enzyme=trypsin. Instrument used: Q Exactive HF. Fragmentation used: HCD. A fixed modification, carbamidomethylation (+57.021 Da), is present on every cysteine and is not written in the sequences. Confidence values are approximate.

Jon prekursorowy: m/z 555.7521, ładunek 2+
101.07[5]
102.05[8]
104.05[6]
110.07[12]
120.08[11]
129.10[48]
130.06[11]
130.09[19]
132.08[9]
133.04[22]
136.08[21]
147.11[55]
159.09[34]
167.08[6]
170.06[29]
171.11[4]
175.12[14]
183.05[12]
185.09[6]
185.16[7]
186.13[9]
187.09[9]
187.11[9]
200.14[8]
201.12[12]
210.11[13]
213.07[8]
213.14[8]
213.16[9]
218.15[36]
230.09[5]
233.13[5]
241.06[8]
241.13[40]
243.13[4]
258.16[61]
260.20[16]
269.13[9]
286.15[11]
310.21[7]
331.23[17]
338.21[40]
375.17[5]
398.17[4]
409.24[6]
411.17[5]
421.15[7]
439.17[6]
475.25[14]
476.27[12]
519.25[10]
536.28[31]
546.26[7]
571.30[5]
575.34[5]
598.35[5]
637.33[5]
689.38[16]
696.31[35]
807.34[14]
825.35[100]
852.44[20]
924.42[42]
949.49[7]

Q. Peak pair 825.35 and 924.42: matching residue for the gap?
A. Subtraction gives 99.07, which matches the residue mass of valine (V) (99.07).

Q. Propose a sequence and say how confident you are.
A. WVECPTYR
How sure: 99%

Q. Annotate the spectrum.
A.
  102.05 immonium E
  133.04 immonium C(cam)
  136.08 immonium Y
  159.09 immonium W
  175.12 y1
  258.16 a2
  286.15 b2
  519.25 y4-NH3
  536.28 y4
  696.31 y5
  807.34 y6-H2O
  825.35 y6
  924.42 y7

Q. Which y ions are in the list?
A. y1, y4, y5, y6 and y7.

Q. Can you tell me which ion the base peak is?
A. Peak at m/z 825.35, assigned y6: the last 6 residues (ECPTYR), charge 1+.